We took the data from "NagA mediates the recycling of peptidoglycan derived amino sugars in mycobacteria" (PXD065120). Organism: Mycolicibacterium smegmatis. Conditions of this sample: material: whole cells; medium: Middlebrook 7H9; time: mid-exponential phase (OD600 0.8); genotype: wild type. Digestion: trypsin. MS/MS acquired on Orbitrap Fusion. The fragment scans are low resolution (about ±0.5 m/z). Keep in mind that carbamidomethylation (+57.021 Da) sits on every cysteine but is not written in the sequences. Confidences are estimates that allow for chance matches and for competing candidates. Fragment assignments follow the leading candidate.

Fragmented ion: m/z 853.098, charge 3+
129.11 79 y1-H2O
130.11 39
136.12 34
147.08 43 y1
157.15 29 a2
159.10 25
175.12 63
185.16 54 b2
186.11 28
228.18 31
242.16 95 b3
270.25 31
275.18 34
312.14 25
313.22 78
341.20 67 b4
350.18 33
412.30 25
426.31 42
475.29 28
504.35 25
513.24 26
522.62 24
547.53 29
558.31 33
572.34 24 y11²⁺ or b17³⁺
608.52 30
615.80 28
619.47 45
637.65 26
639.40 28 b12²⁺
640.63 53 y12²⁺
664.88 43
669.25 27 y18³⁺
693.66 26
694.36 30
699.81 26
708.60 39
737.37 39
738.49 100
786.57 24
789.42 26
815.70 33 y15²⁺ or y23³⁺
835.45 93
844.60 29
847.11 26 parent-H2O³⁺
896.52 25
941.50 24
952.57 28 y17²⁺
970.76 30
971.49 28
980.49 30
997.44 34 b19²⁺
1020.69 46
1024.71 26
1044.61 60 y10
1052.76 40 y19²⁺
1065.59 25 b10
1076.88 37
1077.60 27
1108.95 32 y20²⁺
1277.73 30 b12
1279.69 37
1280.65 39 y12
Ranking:
1. LAGVLVTHHHPDHVGGSMM[Oxidation]GFTLK - more likely than not, 70%
2. LAGVLVTHHHPDHVGGSM[Oxidation]MGFTLK - less likely, 30%
Protein match: Glyoxalase II, GloB (MSMEI_1296, I7FXY9); Observed mass: 2556.272 Da